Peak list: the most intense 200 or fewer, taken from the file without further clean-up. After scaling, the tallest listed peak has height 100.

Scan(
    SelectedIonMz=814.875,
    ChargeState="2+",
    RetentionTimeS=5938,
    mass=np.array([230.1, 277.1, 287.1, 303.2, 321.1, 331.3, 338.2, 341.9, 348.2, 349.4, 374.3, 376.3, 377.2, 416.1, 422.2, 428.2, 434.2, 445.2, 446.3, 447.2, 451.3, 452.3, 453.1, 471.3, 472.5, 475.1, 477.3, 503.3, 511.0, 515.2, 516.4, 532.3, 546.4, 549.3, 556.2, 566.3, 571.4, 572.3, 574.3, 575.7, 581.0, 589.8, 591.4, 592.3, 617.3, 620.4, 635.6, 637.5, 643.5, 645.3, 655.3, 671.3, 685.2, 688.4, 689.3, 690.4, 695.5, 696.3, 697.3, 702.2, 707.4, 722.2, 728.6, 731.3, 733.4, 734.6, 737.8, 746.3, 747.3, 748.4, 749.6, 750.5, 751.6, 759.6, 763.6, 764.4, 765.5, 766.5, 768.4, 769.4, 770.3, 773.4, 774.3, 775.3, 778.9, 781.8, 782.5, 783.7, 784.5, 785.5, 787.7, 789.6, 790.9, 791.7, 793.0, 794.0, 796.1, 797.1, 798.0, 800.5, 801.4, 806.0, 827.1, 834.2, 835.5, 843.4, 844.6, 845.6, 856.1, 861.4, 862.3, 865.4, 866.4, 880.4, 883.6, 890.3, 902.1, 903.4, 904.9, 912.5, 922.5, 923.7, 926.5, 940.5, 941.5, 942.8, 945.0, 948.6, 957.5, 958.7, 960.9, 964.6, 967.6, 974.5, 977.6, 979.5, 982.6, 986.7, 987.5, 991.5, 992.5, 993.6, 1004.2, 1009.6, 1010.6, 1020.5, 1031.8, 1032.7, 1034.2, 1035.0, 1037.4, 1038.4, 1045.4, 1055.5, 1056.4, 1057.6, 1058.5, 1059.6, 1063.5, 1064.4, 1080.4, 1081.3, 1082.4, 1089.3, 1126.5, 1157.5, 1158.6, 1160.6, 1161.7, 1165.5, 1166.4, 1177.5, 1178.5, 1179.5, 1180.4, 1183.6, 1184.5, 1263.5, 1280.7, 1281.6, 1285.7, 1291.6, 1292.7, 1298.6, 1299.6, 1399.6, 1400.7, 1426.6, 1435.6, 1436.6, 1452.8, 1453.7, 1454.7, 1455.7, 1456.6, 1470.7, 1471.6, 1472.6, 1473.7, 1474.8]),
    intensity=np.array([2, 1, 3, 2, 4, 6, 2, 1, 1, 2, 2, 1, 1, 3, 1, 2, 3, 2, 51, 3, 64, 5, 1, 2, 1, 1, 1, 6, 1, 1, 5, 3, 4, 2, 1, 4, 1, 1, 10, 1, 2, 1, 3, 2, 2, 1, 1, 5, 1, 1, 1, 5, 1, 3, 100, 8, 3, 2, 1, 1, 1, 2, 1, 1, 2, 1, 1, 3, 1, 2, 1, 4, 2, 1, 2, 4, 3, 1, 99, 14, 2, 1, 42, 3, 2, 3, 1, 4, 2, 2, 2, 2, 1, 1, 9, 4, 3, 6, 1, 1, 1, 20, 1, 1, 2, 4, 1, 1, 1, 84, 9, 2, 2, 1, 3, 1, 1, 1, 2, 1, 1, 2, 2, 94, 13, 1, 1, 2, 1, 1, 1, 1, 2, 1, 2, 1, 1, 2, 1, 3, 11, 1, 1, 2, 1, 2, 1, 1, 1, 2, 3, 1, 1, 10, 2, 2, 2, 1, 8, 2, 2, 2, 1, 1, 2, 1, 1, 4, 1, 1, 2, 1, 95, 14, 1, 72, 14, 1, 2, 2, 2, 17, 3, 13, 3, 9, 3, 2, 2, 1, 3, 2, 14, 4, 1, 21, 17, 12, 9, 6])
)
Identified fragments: 451.3 -> y3 +LYR; 566.3 -> y4 +D; 768.4 -> y6 +MA; 883.6 -> y7 +D; 940.5 -> y8 +G; 1055.5 -> y9 +D; 1183.6 -> y11 +GA; 1298.6 -> y12 +D; 331.3 -> b1 +[TMT6plex]-T; 446.3 -> b2 +D; 503.3 -> b3 +G; 574.3 -> b4 +A; 689.3 -> b5 +D; 746.3 -> b6 +G; 861.4 -> b7 +D; 992.5 -> b8 +M; 1063.5 -> b9 +A; 1178.5 -> b10 +D; 1291.6 -> b11 +L; 1454.7 -> b12 +Y; 321.1 -> y2-17; 434.2 -> y3-17; 750.5 -> y6-18; 865.4 -> y7-18; 1037.4 -> y9-18; 671.3 -> b5-18; 843.4 -> b7-18; 1160.6 -> b10-18; 546.4 -> a4; 806.0 -> prec-18(2+); 447.2 -> b2 M+1; 452.3 -> y3 M+1; 690.4 -> b5 M+1; 747.3 -> b6 M+1; 751.6 -> y6-18 M+1; 769.4 -> y6 M+1; 862.3 -> b7 M+1; 941.5 -> y8 M+1; 993.6 -> b8 M+1; 1056.4 -> y9 M+1; 1064.4 -> b9 M+1; 1161.7 -> b10-18 M+1; 1179.5 -> b10 M+1; 1184.5 -> y11 M+1; 1292.7 -> b11 M+1; 1299.6 -> y12 M+1; 1455.7 -> b12 M+1
Peptide: [TMT6plex]-TDGADGDMADLYR [99%]
Mods: a TMT 6/10/11-plex tag on the N-terminus | Chemical formula: C64[13C]4H106N17[15N]O26S | Calculated mass: 1627.7351 Da | Bonds covered: 12 of 12 | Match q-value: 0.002 | Species: Mus musculus | Measured neutral mass: 1627.735 Da | Order not shown by the fragments: none

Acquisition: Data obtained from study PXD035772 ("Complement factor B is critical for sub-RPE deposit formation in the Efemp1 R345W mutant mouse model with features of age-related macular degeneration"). Sample: Mus musculus. The protein sample was treated with trypsin for digestion. Instrument: Orbitrap Fusion Lumos (fragmentation by CID). The fragment scans are low resolution (about ±0.5 m/z).